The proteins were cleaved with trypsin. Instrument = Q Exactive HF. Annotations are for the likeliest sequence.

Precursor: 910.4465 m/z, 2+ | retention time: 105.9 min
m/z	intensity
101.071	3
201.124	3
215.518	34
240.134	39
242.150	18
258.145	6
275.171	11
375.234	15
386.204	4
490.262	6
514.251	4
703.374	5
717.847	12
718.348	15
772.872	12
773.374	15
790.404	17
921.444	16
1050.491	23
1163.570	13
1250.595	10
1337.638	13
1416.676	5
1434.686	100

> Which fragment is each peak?
y3 = 375.234; y4 = 490.262; y6 = 703.374; y7 = 790.404; y8 = 921.444; y9 = 1050.491; y10 = 1163.570; y11 = 1250.595; y12 = 1337.638; y13 = 1434.686; y13 2+ = 717.847; b3 = 258.145; b4 = 386.204; y7-NH3 = 773.374; y13-H2O = 1416.676; y14-H2O 2+ = 772.872; b3-H2O = 240.134; internal SI = 201.124; internal IQ = 242.150; internal PSSLE = 514.251; immonium Q = 101.071; y13 2+ iso1 = 718.348

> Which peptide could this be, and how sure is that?
GSIQPSSLEMSNVDLSR
Assignment confidence: confident

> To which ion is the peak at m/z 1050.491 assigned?
The identity of the m/z 1050.491 peak is y9: the last 9 residues (EMSNVDLSR), charge 1+.

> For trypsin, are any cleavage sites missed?
Zero.

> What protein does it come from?
Flagellar hook protein FlgE (flgE, B9L651, Nautilia profundicola), residues 803 to 819.

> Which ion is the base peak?
The peak at m/z 1434.686 is y13: the last 13 residues (PSSLEMSNVDLSR), charge 1+.